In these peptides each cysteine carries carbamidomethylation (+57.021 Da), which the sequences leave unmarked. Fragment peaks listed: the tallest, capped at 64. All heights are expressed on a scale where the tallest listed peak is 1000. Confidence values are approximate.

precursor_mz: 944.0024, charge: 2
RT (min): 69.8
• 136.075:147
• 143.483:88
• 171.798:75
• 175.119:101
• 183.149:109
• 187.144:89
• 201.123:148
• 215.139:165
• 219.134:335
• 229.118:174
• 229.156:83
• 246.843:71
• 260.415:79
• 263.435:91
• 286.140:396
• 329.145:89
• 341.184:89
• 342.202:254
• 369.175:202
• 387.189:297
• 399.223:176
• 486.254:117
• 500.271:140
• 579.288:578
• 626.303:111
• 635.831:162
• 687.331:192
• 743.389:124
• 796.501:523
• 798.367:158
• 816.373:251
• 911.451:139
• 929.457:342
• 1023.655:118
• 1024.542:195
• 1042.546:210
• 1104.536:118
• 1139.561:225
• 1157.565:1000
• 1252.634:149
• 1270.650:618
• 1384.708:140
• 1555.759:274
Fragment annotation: 219.134 is y2 +TV; 329.145 is b3 +EAQ; 687.331 is b6 +TKE; 816.373 is b7 +E; 929.457 is b8 +I; 1042.546 is b9 +L; 1157.565 is b10 +D; 579.288 is b10++; 1270.650 is b11 +I; 635.831 is b11++; 201.123 is y2-H2O; 486.254 is y5-H2O; 798.367 is b7-H2O; 911.451 is b8-H2O; 1139.561 is b10-H2O; 1252.634 is b11-H2O; 187.144 is int(LT-CO); 215.139 is int(LT); 229.118 is int(LD); 286.140 is int(IGD); 342.202 is int(ILD); 369.175 is int(KEE-H2O); 387.189 is int(KEE); 399.223 is int(DIIG); 500.271 is int(KEEI)
Match: EAQTKEEILDIIGDLTV (confident, 99%)
Modified residues: none
Precursor mass error: +1.0 ppm
Matched intensity: 72%
Bonds covered: 8 of 16
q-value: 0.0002
From protein: Mannitol-specific phosphotransferase enzyme IIA component (ANACAC_02724, B0MGK6)
Taxon: Anaerostipes caccae
Order not fixed by the main ion series: E1-Q3, T4-E6, I12-L15, T16-V17

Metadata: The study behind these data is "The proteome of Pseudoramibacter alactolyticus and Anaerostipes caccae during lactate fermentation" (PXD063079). The study's record names Anaerostipes caccae and Pseudoramibacter alactolyticus. Sample conditions: material: cells; time: mid-exponential phase. The peptides result from digestion with trypsin. Instrument: Q Exactive (fragmentation by HCD).